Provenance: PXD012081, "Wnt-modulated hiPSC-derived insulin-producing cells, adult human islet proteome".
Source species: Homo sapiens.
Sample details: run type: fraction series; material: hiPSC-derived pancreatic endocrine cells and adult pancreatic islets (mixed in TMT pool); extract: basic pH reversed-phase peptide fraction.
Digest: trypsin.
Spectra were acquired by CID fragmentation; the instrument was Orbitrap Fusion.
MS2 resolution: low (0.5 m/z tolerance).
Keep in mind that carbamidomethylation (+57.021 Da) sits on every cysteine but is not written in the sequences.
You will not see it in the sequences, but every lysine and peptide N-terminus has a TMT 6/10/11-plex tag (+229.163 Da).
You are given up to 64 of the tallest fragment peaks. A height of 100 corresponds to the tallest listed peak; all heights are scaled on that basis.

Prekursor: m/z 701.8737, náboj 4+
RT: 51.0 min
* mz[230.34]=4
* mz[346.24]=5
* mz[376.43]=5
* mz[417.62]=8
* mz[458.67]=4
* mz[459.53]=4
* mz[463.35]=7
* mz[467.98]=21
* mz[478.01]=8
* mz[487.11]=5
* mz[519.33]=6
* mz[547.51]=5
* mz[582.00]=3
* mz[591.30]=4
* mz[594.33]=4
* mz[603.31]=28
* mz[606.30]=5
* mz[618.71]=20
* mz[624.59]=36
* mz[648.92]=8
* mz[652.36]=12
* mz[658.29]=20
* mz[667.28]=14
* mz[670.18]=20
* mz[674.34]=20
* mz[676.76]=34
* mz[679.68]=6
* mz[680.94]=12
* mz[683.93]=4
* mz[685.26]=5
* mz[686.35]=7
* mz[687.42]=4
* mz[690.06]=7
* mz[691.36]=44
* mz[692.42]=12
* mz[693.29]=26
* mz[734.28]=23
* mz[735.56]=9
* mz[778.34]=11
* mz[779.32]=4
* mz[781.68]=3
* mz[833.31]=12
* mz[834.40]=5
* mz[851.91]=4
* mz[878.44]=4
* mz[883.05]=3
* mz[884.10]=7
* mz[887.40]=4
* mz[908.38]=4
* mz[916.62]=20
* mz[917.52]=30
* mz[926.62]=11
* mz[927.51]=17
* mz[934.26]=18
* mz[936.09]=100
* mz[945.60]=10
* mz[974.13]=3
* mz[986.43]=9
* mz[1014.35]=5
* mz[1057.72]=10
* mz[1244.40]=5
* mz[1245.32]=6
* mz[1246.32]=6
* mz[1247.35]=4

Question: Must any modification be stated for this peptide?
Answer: No modifications to list.

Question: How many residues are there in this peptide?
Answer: 20 residues in total.

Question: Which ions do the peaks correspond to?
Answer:
463.35  y2+ +SK
594.33  y3+ +M
691.36  y4+ +P
346.24  y4++
778.34  y5+ +S
851.91  y11++
887.40  y12++ +A
936.09  y13++ +P
624.59  y13+++
986.43  y14++ +T
658.29  y14+++
606.30  b4+
734.28  b5+ +Q
833.31  b6+ +V
680.94  b11++
945.60  b14++ +KDG
676.76  b15+++ +H
1057.72  b16++ +S
674.34  y4-NH3+
878.44  y12-H2O++
692.42  y4+ 13C
779.32  y5+ 13C
834.40  b6+ 13C

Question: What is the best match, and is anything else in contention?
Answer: {"STTSQVTPAEEKDGHSPMSK": 0.99}

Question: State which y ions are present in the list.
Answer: y2, y3, y4, y5, y11, y12, y13 and y14.